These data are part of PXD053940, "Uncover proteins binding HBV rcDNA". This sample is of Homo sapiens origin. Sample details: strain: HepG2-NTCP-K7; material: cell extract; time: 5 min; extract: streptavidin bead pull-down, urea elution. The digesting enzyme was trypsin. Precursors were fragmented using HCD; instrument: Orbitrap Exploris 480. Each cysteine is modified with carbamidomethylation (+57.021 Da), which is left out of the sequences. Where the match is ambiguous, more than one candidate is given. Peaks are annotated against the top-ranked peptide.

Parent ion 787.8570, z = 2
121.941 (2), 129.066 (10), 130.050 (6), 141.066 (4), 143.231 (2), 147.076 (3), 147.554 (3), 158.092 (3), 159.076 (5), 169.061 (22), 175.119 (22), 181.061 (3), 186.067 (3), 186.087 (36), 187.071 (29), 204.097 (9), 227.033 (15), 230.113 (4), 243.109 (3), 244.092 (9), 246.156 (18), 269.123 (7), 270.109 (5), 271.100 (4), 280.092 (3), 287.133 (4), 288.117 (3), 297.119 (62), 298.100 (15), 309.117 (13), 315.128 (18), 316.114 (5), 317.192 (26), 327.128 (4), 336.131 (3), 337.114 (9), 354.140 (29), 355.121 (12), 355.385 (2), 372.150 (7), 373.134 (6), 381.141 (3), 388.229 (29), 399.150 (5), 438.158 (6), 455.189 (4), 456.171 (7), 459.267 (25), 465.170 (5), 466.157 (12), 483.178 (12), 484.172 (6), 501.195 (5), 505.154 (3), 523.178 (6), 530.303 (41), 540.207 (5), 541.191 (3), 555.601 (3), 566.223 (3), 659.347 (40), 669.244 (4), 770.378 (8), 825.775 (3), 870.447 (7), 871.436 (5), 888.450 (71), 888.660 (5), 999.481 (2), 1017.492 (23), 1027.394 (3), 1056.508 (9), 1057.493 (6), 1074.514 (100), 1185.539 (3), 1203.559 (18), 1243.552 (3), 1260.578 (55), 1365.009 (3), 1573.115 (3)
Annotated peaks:
m/z 175.119: y1 +R
m/z 246.156: y2 +A
m/z 317.192: y3 +A
m/z 388.229: y4 +A
m/z 459.267: y5 +A
m/z 530.303: y6 +A
m/z 659.347: y7 +E
m/z 888.450: y9 +TQ
m/z 1017.492: y10 +E
m/z 1074.514: y11 +G
m/z 1203.559: y12 +E
m/z 1260.578: y13 +G
m/z 187.071: b2 +EG
m/z 315.128: b3 +Q
m/z 372.150: b4 +G
m/z 501.195: b5 +E
m/z 158.092: y1-NH3
m/z 770.378: y8-NH3
m/z 870.447: y9-H2O
m/z 999.481: y10-H2O
m/z 1056.508: y11-H2O
m/z 1057.493: y11-NH3
m/z 1185.539: y12-H2O
m/z 1243.552: y13-NH3
m/z 169.061: b2-H2O
m/z 297.119: b3-H2O
m/z 298.100: b3-NH3
m/z 354.140: b4-H2O
m/z 355.121: b4-NH3
m/z 483.178: b5-H2O
m/z 540.207: b6-H2O
m/z 541.191: b6-NH3
m/z 669.244: b7-H2O
m/z 1027.394: b10-H2O
m/z 159.076: a2
m/z 287.133: a3
m/z 186.087: internal-GQ
m/z 230.113: internal-TQ
m/z 243.109: internal-GQG
m/z 244.092: internal-GEG
m/z 270.109: internal-GET-H2O
m/z 288.117: internal-GET
m/z 316.114: internal-EGE
m/z 373.134: internal-GEGE
Shortlist: {"EGQGEGETQEAAAAAR": "99%"}
PTMs: none
Calculated monoisotopic mass: 1573.6968 Da
Explained intensity: 81%
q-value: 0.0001
Protein's organism: Homo sapiens
Observed mass: 1573.699 Da
Stretches of unproven order: E1-G2, T8-Q9